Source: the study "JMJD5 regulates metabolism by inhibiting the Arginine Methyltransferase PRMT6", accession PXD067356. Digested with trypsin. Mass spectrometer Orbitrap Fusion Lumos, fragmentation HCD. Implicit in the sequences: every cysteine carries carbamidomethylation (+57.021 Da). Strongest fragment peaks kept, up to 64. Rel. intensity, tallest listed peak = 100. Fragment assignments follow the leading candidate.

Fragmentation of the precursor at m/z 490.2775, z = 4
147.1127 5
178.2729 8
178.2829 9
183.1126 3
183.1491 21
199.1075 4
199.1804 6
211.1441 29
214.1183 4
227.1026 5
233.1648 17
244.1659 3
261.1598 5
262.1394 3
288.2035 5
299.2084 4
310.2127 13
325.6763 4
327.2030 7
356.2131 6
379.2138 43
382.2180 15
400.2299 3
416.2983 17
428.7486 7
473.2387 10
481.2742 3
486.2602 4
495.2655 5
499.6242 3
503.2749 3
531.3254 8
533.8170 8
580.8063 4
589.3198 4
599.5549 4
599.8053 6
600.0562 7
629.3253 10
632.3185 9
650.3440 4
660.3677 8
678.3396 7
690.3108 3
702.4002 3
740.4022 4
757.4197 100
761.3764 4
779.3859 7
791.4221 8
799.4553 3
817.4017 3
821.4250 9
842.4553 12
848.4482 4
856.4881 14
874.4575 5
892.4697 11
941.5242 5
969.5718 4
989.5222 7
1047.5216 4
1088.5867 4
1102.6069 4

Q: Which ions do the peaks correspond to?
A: 147.1127 is y1, 416.2983 is y3, 531.3254 is y4, 660.3677 is y5, 757.4197 is y6, 379.2138 is y6^2, 856.4881 is y7, 428.7486 is y7^2, 969.5718 is y8, 533.8170 is y9^2, 356.2131 is y9^3, 261.1598 is b2, 678.3396 is b5, 791.4221 is b6, 892.4697 is b7, 989.5222 is b8, 495.2655 is b8^2, 1102.6069 is b9, 874.4575 is b7-H2O, 486.2602 is b8-H2O^2, 233.1648 is a2, 650.3440 is a5, 183.1491 is int PL-CO, 199.1075 is int TP, 211.1441 is int PL, 227.1026 is int PE, 310.2127 is int PLV

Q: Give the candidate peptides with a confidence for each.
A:
  LFTRCLTPLVPEDLRK - 0.99

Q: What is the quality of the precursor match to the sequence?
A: Since the calculated m/z is 490.2778, the error works out to -0.5 ppm.

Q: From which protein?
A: Double-strand-break repair protein rad21 homolog (RAD21, O60216, Homo sapiens), residues 388 to 403 (not unique: other genes encoding it, 1).

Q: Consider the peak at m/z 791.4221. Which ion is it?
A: m/z: 791.4221 | Ion: b6 | Description: the first 6 residues (LFTRCL), charge 1+

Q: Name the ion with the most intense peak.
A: m/z 757.4197 represents y6, namely the last 6 residues (PEDLRK), charge 1+.